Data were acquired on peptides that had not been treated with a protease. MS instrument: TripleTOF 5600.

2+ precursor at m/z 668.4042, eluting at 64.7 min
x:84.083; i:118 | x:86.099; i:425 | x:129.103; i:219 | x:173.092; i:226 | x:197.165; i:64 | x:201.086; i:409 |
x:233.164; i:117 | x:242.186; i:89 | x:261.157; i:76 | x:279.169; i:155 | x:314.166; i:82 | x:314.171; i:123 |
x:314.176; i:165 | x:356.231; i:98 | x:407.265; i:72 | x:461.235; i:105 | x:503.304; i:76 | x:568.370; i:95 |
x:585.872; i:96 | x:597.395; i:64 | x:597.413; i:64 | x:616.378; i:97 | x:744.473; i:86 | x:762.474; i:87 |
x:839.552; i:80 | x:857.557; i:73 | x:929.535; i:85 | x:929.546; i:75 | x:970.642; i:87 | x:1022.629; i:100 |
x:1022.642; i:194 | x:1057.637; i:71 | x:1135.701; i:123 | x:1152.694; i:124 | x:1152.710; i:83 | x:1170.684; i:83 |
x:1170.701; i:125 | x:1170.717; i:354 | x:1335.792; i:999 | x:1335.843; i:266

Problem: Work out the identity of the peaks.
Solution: 279.17 (y2+); 407.27 (y3+); 762.47 (y6+); 1022.64 (y8+); 1135.70 (y9+); 568.37 (y9++); 201.09 (b2+); 314.17 (b3+); 461.24 (b4+); 929.55 (b8+); 1057.64 (b9+); 1170.72 (b10+); 585.87 (b10++); 261.16 (y2-H2O+); 1152.71 (b10-H2O+); 173.09 (a2+); 1335.79 (parent+); 242.19 (internal LK); 356.23 (internal LKN); 503.30 (internal FLKN); 84.08 (imm K-NH3); 86.10 (imm L/I)

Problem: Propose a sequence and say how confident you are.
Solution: AEIFLKNLKLF, very high

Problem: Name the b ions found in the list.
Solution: b2, b3, b4, b8, b9 and b10.